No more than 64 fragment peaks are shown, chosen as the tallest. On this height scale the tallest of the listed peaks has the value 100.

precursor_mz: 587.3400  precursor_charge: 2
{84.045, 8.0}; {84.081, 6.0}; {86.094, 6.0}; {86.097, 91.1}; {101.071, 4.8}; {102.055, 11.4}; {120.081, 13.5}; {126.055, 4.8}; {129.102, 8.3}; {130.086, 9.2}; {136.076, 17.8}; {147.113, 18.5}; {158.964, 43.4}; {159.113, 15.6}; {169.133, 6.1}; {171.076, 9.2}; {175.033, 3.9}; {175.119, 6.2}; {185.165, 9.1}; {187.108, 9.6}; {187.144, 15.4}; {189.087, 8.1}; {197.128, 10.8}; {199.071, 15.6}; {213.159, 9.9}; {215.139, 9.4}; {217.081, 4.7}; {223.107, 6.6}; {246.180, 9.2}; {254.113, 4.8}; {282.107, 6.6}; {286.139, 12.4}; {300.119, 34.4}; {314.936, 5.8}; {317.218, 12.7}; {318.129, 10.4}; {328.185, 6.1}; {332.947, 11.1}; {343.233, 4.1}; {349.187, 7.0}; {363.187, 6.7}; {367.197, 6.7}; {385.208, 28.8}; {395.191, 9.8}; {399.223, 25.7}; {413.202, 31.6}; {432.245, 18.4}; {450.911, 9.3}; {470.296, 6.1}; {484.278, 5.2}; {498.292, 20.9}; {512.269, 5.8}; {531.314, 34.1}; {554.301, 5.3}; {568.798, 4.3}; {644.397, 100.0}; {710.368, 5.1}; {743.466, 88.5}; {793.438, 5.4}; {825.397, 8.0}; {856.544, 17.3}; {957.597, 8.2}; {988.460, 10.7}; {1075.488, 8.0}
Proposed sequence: ESTLVLVDAVK
Confidence: 0.99
Other contenders: n/a
Share of listed intensity explained: 70% | Cleavages seen: 9 of 10 | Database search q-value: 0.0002 | Organism: Nitrososphaera viennensis | Neutral mass: 1172.665 Da | Stretches of unproven order: E1-S2
Interpreted peaks:
  147.113 y1
  246.180 y2
  317.218 y3
  432.245 y4
  531.314 y5
  644.397 y6
  743.466 y7
  856.544 y8
  957.597 y9
  217.081 b2
  318.129 b3
  129.102 y1-H2O
  130.086 y1-NH3
  470.296 y9-H2O²⁺
  199.071 b2-H2O
  300.119 b3-H2O
  413.202 b4-H2O
  512.269 b5-H2O
  102.055 a1
  189.087 a2
  185.165 int(LV-CO)
  187.144 int(TL-CO)
  197.128 int(TL-H2O)
  213.159 int(LV)
  215.139 int(TL)
  286.139 int(VDA)
  328.185 int(LVD)
  385.208 int(VDAV)
  399.223 int(LVDA)
  84.045 E-H2O immonium
  84.081 K-NH3 immonium
  86.097 L/I immonium

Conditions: Material from Nitrososphaera viennensis EN76 was analysed. Sample details: strain: EN76; material: membrane fraction; medium: freshwater medium with ammonium chloride and pyruvate; setting: continuous bioreactor culture; extract: n-dodecyl-beta-D-maltoside solubilised membrane proteins, gel bands. Protease used: trypsin. Run on Q Exactive HF. Processing: isotope clusters collapsed and converted to charge 1; other peaks left as measured.